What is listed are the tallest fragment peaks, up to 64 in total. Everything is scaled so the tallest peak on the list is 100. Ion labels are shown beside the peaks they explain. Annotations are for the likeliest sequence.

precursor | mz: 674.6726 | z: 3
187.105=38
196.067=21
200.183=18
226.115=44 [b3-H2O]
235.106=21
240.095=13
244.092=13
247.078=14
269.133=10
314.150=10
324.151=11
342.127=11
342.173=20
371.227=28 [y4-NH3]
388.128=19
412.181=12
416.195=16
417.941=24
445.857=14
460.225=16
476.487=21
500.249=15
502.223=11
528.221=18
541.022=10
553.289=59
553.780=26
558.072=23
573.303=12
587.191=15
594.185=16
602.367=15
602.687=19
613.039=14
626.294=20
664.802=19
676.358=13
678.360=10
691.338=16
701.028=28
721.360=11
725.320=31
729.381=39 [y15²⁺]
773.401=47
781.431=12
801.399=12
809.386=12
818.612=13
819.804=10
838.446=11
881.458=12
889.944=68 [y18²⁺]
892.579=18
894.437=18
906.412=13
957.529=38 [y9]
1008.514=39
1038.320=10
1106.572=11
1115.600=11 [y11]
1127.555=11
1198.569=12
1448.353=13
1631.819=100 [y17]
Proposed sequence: GSVFSSPSASGTPNKETAGLK - good
Elemental formula: C86H140N24O32 | Calculated mass: 2021.0065 Da | Precursor error: -5.2 ppm | Explained intensity: 25% | Bond coverage: 5 of 20 | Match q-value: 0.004 | Protein: Non-muscle caldesmon (Cald1, Q62736) | Protein positions: 457-477 | Taxon: Rattus norvegicus | Observed mass: 2020.996 Da | Residues whose order the peaks leave open: G1-V3, P7-S10, G11-T12, P13-K21

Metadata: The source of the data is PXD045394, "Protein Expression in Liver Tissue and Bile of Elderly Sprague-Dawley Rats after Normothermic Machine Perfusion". Taxon: Rattus norvegicus. Experimental condition: strain: Sprague-Dawley; material: liver tissue. Digestion of the proteins employed trypsin. The instrument in this experiment was impact II.